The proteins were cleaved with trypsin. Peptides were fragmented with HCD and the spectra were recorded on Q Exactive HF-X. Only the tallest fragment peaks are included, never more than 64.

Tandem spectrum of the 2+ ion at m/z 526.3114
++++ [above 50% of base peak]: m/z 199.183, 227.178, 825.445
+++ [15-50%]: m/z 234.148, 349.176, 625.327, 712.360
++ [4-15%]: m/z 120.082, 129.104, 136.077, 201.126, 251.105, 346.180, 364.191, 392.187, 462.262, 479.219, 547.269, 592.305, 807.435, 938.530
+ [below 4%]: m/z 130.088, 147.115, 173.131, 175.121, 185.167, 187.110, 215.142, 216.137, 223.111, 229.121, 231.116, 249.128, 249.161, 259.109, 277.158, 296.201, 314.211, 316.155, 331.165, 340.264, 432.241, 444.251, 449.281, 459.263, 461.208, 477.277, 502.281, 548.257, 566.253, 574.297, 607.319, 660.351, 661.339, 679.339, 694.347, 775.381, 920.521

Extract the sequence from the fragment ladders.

Since the precursor at m/z 526.3114 has charge 2+, its neutral mass is 1050.608 Da.

y series read C-terminus first; origin at water plus a proton (19.018):
y1 147.115: +128.097 = K
y2 234.148: +87.033 = S
y3 349.176: +115.028 = D
y4 462.262: +113.086 = L/I
y5 625.327: +163.065 = Y
y6 712.360: +87.033 = S
y7 825.445: +113.085 = L/I
y8 938.530: +113.085 = L/I
From the last y ion to the intact peptide (MH+): 113.09 = L/I

The b series goes from the N-terminus, and its starting value is a proton (1.007):
b2 227.178: +226.171 = a mass that would fit L/I + L/I
b3 340.264: +113.086 = L/I

Match: LLLSYLDSK, calculated mass 1050.596 Da. Caveat: nothing in these steps tells L from I.

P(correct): 99%
Fragment assignments: {"129.104": "y1-H2O", "130.088": "y1-NH3", "136.077": "Imm-Y", "147.115": "y1", "173.131": "int LS-CO", "199.183": "a2", "201.126": "int LS", "216.137": "y2-H2O", "223.111": "int SY-CO", "227.178": "b2", "229.121": "int LD", "234.148": "y2", "249.161": "int YL-CO", "251.105": "int SY", "277.158": "int YL", "296.201": "int LLS-H2O", "314.211": "int LLS", "316.155": "int LDS", "331.165": "y3-H2O", "340.264": "b3", "346.180": "int LSY-H2O", "349.176": "y3", "364.191": "int LSY", "392.187": "int YLD", "444.251": "y4-H2O", "462.262": "y4", "477.277": "int LLSY", "479.219": "int SYLD", "607.319": "y5-H2O", "625.327": "y5", "694.347": "y6-H2O", "712.360": "y6", "807.435": "y7-H2O", "825.445": "y7", "920.521": "y8-H2O", "938.530": "y8"}